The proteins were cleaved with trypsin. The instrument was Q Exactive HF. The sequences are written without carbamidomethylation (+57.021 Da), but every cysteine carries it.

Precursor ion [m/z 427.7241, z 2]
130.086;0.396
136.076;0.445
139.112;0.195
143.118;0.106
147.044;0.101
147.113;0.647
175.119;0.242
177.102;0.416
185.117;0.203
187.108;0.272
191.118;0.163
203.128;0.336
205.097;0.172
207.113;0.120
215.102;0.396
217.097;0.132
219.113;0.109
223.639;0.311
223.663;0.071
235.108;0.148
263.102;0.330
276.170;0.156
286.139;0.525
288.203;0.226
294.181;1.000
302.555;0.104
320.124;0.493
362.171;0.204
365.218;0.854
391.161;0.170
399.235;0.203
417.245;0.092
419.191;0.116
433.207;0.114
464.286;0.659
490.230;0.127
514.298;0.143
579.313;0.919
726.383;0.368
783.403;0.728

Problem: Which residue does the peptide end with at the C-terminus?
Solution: K, lysine.

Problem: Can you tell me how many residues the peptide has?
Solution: 8 residues long.

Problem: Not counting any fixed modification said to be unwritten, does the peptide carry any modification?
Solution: Modifications to report: none.

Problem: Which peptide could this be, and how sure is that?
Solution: AGFDVAFK
Certainty: very high, 99%

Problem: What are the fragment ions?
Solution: y1-NH3 = 130.086, y1 = 147.113, GF-CO internal = 177.102, DV-CO internal = 187.108, AF-CO internal = 191.118, GF internal = 205.097, DV internal = 215.102, AF internal = 219.113, FD-CO internal = 235.108, FD internal = 263.102, y2-H2O = 276.170, DVA internal = 286.139, y2 = 294.181, GFD internal = 320.124, FDV internal = 362.171, y3 = 365.218, b4 = 391.161, GFDV internal = 419.191, FDVA internal = 433.207, y4 = 464.286, b5 = 490.230, y5 = 579.313, y6 = 726.383, y7 = 783.403